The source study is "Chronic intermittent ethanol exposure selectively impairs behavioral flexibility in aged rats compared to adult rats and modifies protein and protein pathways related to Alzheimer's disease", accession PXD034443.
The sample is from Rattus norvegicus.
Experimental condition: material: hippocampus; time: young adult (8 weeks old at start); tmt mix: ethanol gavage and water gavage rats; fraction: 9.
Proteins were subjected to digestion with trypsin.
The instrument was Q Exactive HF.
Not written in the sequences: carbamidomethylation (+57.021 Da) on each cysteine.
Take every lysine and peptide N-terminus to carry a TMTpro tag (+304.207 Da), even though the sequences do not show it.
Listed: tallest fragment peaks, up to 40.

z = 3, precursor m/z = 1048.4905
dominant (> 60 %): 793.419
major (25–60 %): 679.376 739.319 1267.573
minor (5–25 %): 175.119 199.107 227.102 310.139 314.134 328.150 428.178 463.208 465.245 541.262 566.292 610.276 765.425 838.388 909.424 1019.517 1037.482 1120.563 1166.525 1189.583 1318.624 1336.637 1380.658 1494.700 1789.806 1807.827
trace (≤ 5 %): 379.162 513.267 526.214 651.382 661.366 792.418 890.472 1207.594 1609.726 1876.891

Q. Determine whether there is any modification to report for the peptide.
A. No.

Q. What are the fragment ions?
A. 175.119: y1 +R | 463.208: y3 +CQ | 610.276: y4 +F | 739.319: y5 +E | 838.388: y6 +V | 909.424: y7 +A | 1037.482: y8 +Q | 1166.525: y9 +E | 1267.573: y10 +T | 1380.658: y11 +L | 1494.700: y12 +N | 1609.726: y13 +D | 1807.827: y15 +PT | 465.245: b1 +C | 566.292: b2 +T | 679.376: b3 +L | 793.419: b4 +N | 890.472: b5 +P | 1019.517: b6 +E | 1120.563: b7 +T | 1207.594: b8 +S | 1336.637: b9 +E | 1876.891: b14 | 1789.806: y15-H2O | 661.366: b3-H2O | 1189.583: b8-H2O | 1318.624: b9-H2O | 651.382: a3 | 765.425: a4 | 199.107: int(PT) | 227.102: int(PE) | 310.139: int(PET-H2O) | 314.134: int(SEP) | 328.150: int(PET) | 428.178: int(PTDN) | 541.262: int(PTDNL)

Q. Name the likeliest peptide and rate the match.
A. CTLNPETSEPTDNLTEQAVEFCQR [secure, 99%]

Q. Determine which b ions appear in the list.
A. b1, b2, b3, b4, b5, b6, b7, b8, b9 and b14.

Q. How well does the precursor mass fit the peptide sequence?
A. The expected m/z is 1048.4909, making the error -0.4 ppm.

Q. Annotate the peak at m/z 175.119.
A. The ion y1 gives the peak at m/z 175.119; it corresponds to the last residue (R), charge 1+.